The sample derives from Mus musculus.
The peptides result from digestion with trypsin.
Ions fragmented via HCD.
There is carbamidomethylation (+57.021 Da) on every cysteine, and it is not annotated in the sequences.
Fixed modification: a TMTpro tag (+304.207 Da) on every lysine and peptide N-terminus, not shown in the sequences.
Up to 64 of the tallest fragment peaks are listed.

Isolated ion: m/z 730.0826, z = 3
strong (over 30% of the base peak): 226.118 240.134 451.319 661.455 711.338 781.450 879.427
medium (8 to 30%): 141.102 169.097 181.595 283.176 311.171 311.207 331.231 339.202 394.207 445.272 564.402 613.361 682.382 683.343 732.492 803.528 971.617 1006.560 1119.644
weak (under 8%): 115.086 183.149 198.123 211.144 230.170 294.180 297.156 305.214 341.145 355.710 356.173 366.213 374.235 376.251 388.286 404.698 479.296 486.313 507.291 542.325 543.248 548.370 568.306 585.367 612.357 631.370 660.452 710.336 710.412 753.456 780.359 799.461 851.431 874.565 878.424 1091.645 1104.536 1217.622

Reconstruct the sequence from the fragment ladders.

Precursor m/z = 730.0826, charge = 3+, neutral mass = 2187.226 Da.

The y ladder begins at 19.018 (water plus a proton) and is read from the C-terminus:
y1 451.319: +432.301 = K(+304.21)
y2 564.402: +113.083 = L/I
y3 661.455: +97.053 = P
y4 732.492: +71.037 = A
y5 803.528: +71.036 = A
y6 874.565: +71.037 = A
y7 971.617: +97.052 = P
The whole peptide (MH+) lies 1216.62 above the last y ion, matching a gap (residues unknown)

Reading from the N-terminal end, the b series starts at a proton (1.007):
b1 376.251: +375.244 = A with the terminal +304.21
b2 543.248: +166.997 = S(+79.97)
b4 711.338: +168.090 = tentatively A + P, order unknown
b6 879.427: +168.089 = tentatively A + P, order unknown
b8 1104.536: +225.109 = tentatively P + Q, order unknown
b9 1217.622: +113.086 = L/I

Together the steps give AS(ph)<168.090><168.089><225.109>LPAAAPLK, with each open stretch written as its mass. L is written for L/I.

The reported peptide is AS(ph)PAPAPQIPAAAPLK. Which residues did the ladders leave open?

168.090 Da is PA, whose residues add up to 168.090.
168.089 Da is PA, whose residues add up to 168.090.
225.109 Da is PQ, whose residues add up to 225.111.
Calculated mass 2187.231 Da; observed 2187.226 Da.

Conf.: confident, 99%
Ion assignments: y3 (661.455), internal-PQ (226.118), b4 (711.338), y1 (451.319), b6 (879.427), b6-H3PO4 (781.450), internal-APA (240.134), b4-H3PO4 (613.361), y7 (971.617), b2-H3PO4 (445.272), internal-PA (169.097), y4 (732.492), y2 (564.402), internal-PAAA (311.171), internal-PAPQ (394.207), a4 (683.343), internal-PQI (339.202), y3^2 (331.231), y5 (803.528), b8-H3PO4 (1006.560), internal-PA-CO (141.102), b9-H3PO4 (1119.644), b1 (376.251), cleaved tag (305.214), b8 (1104.536), internal-PAPQI (507.291), b9 (1217.622), b3-H3PO4 (542.325), internal-IP-CO (183.149), internal-PQ-CO (198.123), b2 (543.248), y6 (874.565), a6 (851.431), b5-H3PO4 (710.412), internal-IP (211.144), y7^2 (486.313), internal-APQ (297.156)